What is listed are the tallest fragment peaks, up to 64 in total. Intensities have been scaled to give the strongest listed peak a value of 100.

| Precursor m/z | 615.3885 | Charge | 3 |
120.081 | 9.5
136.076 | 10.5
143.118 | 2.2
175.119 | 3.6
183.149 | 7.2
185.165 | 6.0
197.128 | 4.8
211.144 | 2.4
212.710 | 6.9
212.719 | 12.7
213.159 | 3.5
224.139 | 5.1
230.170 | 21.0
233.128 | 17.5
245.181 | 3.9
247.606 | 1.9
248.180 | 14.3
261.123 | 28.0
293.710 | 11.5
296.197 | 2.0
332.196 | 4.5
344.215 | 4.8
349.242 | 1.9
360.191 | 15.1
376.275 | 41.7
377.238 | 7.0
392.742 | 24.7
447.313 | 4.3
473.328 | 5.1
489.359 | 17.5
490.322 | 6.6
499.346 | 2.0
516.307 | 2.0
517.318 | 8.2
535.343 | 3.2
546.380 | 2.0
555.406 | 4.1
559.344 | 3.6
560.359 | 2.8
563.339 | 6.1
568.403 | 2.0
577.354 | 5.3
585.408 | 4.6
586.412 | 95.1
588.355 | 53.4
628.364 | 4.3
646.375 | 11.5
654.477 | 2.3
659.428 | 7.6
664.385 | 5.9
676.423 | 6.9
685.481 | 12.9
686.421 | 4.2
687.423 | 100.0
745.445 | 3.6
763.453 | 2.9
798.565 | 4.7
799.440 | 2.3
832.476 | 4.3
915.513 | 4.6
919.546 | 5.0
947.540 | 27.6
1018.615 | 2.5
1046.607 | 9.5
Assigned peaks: 376.275 [y1], 489.359 [y2], 245.181 [y2^2], 586.412 [y3], 293.710 [y3^2], 685.481 [y4], 798.565 [y5], 517.318 [b3], 588.355 [b4], 687.423 [b5], 947.540 [b7], 1046.607 [b8], 568.403 [y3-H2O], 560.359 [a4], 659.428 [a5], 919.546 [a7], 1018.615 [a8], 183.149 [internal-PL-CO], 185.165 [internal-VI-CO], 197.128 [internal-VP], 211.144 [internal-PL], 213.159 [internal-VI], 233.128 [internal-PY-CO], 261.123 [internal-PY], 360.191 [internal-VPY], 136.076 [imm. Y], 230.170 [tag ion]
Match: [TMT6plex]-SSLAVPYVIVPLK[TMT6plex], 0.99
Precursor error: -8.2 ppm | Explained intensity: 72% | Bond coverage: 9 of 12 | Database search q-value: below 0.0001 | Organism: Equus caballus | Measured neutral mass: 1843.144 Da | Residues the ladder does not order: S1-L3, P6-Y7

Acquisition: Sample organism: Equus caballus. Conditions of this sample: strain: Warmblood; material: gluteus medius muscle; mixed groups: myofibrillar myopathy and control horses in one TMT10 set; extract: RIPA buffer protein extract, tryptic peptides. Digest: trypsin. Instrument used: Q Exactive HF.